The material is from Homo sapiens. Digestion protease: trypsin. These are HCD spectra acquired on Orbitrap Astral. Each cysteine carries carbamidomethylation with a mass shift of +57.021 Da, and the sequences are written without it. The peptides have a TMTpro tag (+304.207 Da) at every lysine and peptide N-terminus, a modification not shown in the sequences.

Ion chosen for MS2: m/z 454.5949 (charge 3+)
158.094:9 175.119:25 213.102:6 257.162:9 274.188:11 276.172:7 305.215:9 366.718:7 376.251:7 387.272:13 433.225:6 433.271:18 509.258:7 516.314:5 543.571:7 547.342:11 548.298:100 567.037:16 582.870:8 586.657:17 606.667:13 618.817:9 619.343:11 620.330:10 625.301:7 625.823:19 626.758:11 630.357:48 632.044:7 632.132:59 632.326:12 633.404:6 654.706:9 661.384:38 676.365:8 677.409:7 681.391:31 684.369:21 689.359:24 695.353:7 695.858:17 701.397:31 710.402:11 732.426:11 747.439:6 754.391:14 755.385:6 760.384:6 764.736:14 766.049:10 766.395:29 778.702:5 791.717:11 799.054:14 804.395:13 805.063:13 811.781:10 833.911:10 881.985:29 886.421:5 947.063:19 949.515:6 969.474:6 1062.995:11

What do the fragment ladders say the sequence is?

The neutral mass is 1360.763 Da for the 3+ precursor at m/z 454.5949.

Here is the y series, read from the C-terminus and starting from water plus a proton (19.018):
y1 175.119: +156.101 = R
y2 274.188: +99.069 = V
y3 387.272: +113.084 = L/I
y4 516.314: +129.042 = E
y5 630.357: +114.043 = N
y6 701.397: +71.040 = A
Whole peptide (MH+) minus the last y ion: 660.37 = unidentified residues

b ions read from the N-terminal end; the starting point is a proton (1.007):
b1 376.251: +375.244 = A with the terminal +304.21
b2 433.271: +57.020 = G
b3 548.298: +115.027 = D
b4 661.384: +113.086 = L/I
b5 732.426: +71.042 = A

The spectrum matches AGDLANELVR, whose calculated mass is 1360.764 Da. The mass differences alone cannot distinguish L from I.

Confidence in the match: 0.99
Fragment ions: 548.298 (b3), 630.357 (y5), 661.384 (b4), 681.391 (precursor(2+)), 701.397 (y6), 175.119 (y1), 684.369 (y6-17), 433.271 (b2), 387.272 (y3), 274.188 (y2), 732.426 (b5), 158.094 (y1-17), 305.215 (tag ion), 257.162 (y2-17), 376.251 (b1), 516.314 (y4)